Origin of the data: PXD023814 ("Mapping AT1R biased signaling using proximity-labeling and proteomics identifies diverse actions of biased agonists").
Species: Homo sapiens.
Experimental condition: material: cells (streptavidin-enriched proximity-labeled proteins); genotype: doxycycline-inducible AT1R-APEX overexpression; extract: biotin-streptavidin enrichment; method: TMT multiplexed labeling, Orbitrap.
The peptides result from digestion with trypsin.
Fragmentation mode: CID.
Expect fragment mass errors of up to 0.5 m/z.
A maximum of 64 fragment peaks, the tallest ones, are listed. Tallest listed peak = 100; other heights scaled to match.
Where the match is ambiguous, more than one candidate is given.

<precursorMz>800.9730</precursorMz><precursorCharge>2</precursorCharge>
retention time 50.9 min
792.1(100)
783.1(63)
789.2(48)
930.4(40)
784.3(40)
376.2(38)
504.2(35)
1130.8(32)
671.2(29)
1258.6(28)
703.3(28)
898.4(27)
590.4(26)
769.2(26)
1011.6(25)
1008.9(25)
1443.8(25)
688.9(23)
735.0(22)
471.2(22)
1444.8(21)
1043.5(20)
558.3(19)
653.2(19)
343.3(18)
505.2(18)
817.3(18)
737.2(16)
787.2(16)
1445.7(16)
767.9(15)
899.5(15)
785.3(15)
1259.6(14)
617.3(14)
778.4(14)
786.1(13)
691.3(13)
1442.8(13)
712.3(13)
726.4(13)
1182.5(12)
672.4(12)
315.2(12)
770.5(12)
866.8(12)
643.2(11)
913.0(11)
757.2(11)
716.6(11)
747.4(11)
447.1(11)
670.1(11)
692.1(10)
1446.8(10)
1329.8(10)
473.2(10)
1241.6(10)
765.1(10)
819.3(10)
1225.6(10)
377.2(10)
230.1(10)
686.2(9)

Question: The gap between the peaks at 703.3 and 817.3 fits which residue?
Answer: The residue mass of asparagine (N) is 114.0, which matches the gap of 114.0.

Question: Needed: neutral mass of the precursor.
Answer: With 1.00728 as the proton mass, (m/z − 1.00728) × 2 = 1599.931 Da.

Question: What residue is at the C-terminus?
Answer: Arginine, i.e. R.

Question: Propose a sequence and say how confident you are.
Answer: (tmt)-LQSILNIGNFPR - 99%

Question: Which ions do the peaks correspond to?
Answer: precursor-H2O++ at 792.1; y8 at 930.4; b5 at 784.3; b4 at 671.2; y11 at 1258.6; y6 at 703.3; b6 at 898.4; b7 at 1011.6; b2 at 471.2; y9 at 1043.5; b3 at 558.3; b1 at 343.3; y7 at 817.3; b6 isotope at 899.5; b5 isotope at 785.3; y11 isotope at 1259.6; b9 at 1182.5; b4 isotope at 672.4; a1 at 315.2; b10 at 1329.8

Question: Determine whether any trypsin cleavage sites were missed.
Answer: Zero missed sites.

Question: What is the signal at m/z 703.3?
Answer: m/z 703.3, ion y6, the last 6 residues (IGNFPR), charge 1+.